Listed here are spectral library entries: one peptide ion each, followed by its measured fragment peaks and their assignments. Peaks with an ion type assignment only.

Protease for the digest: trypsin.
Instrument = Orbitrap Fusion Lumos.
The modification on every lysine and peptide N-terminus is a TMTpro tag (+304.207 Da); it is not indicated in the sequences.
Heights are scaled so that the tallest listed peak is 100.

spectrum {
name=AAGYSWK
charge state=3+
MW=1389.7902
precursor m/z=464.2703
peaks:
136.0754=43 = Imm-Y
159.0912=37 = Imm-W
305.2146=9 = tag ion
310.6901=18 = y2-NH3++
376.2505=22 = b1
447.2891=19 = b2
451.3196=100 = y1
504.3096=86 = b3
637.3978=15 = y2
639.3821=16 = a4
667.3734=21 = b4
724.4337=10 = y3
736.3918=7 = b5-H2O
754.4055=15 = b5
}
Reliability: 99%